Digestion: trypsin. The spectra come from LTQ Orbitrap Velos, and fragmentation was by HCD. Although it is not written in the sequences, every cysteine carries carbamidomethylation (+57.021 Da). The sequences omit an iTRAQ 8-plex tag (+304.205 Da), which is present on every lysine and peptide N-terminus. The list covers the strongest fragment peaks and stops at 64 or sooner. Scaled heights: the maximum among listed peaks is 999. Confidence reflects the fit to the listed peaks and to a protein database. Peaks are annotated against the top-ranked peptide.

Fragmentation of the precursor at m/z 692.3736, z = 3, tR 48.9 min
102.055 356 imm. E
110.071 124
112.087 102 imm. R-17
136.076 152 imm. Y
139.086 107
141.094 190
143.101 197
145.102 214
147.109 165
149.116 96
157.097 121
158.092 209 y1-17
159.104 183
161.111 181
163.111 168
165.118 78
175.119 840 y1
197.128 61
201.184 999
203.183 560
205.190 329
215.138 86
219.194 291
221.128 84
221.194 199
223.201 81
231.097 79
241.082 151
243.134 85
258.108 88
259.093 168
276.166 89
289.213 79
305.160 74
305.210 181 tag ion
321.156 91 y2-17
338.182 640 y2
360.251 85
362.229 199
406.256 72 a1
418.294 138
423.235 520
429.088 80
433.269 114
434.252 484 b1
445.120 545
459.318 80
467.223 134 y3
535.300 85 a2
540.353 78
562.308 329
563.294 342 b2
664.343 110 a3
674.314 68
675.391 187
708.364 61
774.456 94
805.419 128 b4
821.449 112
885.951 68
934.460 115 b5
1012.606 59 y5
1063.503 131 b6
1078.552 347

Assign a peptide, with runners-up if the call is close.
EEELEELKEYR
Confidence: confident, 99%

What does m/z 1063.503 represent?
m/z 1063.503 is b6: the first 6 residues (EEELEE), charge 1+.

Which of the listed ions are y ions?
y1, y2, y3 and y5.

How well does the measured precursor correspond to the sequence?
The calculated m/z equals 692.3754; accordingly, the error equals -2.6 ppm.

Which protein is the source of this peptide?
NEFA-interacting nuclear protein NIP30 (Psme3ip1, Q6AY90, Rattus norvegicus), residues 106 to 116.